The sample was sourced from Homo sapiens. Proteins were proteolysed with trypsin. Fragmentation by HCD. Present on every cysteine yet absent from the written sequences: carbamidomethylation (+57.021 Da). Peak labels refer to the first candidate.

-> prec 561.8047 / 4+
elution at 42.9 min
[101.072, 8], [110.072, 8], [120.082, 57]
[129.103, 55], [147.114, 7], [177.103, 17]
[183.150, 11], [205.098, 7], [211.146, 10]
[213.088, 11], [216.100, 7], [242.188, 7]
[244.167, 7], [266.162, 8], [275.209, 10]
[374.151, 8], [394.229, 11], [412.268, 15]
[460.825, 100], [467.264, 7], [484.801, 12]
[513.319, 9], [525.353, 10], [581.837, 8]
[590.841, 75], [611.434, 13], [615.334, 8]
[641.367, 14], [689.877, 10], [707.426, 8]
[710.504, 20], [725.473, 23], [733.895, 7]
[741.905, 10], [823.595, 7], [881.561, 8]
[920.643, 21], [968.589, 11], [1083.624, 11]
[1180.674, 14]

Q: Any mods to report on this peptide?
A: None to report.

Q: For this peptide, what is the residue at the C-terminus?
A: K (lysine).

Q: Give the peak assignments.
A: y1 at 147.114; y2 at 275.209; y3 at 412.268; y4 at 525.353; y6 at 725.473; y8 at 881.561; y9 at 968.589; y9++ at 484.801; y10 at 1083.624; y11 at 1180.674; y11++ at 590.841; y11+++ at 394.229; y12++ at 641.367; y14++ at 741.905; b2 at 242.188; b5 at 615.334; y1-H2O at 129.103; y11-H2O++ at 581.837; y13-NH3++ at 689.877; int(PD) at 213.088; int(NT) at 216.100; int(HK) at 266.162; int(NMQ) at 374.151; immonium Q at 101.072; immonium H at 110.072; immonium F at 120.082

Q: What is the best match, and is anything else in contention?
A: IKNMQFSNTPDSGVSLLHKK
How sure: 99%

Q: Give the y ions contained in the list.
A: y1, y2, y3, y4, y6, y8, y9, y10, y11, y12 and y14.